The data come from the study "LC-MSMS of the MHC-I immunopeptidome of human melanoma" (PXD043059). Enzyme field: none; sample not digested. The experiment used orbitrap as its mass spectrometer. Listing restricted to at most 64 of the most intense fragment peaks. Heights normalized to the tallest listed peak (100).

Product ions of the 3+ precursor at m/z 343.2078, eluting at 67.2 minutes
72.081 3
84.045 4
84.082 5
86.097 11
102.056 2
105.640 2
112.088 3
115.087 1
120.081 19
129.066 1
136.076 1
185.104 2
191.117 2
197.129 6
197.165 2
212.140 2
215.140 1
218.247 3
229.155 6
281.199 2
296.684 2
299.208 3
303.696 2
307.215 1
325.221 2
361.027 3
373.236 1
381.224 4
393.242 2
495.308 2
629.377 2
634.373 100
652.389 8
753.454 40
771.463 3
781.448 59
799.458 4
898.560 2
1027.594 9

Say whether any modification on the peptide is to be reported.
No, there is none to report.

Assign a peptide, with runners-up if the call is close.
{"EIRPRFPL": "99%"}

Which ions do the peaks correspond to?
84.045 = Imm-E-H2O | 86.097 = Imm-L/I | 102.056 = a1 | 112.088 = Imm-R-NH3 | 120.081 = Imm-F | 191.117 = b3-H2O 2+ | 215.140 = a2 | 229.155 = y2 | 381.224 = b3-H2O | 393.242 = y6 2+ | 629.377 = y5 | 634.373 = b5-H2O | 652.389 = b5 | 771.463 = a6 | 781.448 = b6-H2O | 799.458 = b6 | 898.560 = y7

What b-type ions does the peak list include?
b5 and b6.

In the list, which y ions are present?
y2, y5, y6 and y7.

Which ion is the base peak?
Ion: b5-H2O. m/z: 634.373. Corresponds to the first 5 residues (EIRPR), charge 1+ after loss of water.